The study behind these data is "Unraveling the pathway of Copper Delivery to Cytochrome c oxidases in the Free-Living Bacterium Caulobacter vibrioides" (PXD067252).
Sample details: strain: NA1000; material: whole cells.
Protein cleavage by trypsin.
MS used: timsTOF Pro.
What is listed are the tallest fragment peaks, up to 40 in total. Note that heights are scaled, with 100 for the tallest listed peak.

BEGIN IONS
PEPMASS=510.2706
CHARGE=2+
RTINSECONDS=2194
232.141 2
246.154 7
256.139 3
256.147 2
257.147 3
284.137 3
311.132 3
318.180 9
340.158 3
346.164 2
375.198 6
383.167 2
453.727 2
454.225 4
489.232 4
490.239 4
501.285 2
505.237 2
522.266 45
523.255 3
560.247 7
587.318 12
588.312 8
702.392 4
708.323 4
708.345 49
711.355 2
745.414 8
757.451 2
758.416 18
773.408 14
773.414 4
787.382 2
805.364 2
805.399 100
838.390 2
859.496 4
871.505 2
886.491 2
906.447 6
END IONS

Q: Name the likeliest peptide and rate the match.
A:
1. ITPWFEAR (prob. 99%)

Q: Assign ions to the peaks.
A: 246.15: y2, 375.20: y3, 522.27: y4, 708.35: y5, 805.40: y6, 906.45: y7, 453.73: y7(2+), 505.24: y4-NH3, 346.16: y5-NH3(2+), 787.38: y6-H2O, 284.14: int(PW), 560.25: int(PWFE)

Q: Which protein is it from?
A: Aminotransferase (CCNA_02539, A0A0H3CCD5), residues 369 to 376.

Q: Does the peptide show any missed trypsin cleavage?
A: No missed sites.

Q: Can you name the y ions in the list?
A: y2, y3, y4, y5, y6 and y7.

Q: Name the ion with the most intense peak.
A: That peak, m/z 805.399, is y6: the last 6 residues (PWFEAR), charge 1+.